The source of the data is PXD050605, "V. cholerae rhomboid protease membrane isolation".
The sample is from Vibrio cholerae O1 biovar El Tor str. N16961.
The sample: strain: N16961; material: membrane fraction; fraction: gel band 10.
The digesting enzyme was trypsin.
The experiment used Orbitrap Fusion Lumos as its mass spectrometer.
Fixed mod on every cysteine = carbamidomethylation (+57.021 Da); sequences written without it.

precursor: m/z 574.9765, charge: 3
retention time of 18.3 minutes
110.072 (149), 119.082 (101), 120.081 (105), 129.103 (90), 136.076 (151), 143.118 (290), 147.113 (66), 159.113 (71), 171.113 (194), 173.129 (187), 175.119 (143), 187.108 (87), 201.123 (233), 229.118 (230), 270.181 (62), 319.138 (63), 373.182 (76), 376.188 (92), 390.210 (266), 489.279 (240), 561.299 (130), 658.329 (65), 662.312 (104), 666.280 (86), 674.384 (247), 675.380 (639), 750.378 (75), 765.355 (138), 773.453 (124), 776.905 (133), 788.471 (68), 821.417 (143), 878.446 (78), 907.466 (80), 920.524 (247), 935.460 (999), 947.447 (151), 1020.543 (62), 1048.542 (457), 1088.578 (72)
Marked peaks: 175.119 y1; 390.210 y3; 489.279 y4; 675.380 y6; 788.471 y7; 1088.578 y10; 776.905 y14(2+); 171.113 b2; 270.181 b3; 750.378 b7; 821.417 b8; 935.460 b9; 1048.542 b10; 373.182 y3-17; 143.118 a2; 907.466 a9; 1020.543 a10; 159.113 internal VS-28; 187.108 internal VS; 110.072 imm H
Rank 1: AVVLDHDANIVSVSQR
Estimated probability: 99%
Precursor mass error: +0.9 ppm
Bonds covered: 10 of 15
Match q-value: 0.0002
Protein match: Glycerol kinase (glpK, Q9KLJ9)
Taxon: Vibrio cholerae
Neutral mass: 1721.908 Da
Order taken from the database: A1-V2, L4-H6, V11-S12, S14-Q15
Another precursor seems to contribute: VEFVITQGQK/2 at m/z 574.82, with 147.113 y1; 229.118 b2; 376.188 b3; 561.299 y5; 674.384 y6; 773.453 y7; 920.524 y8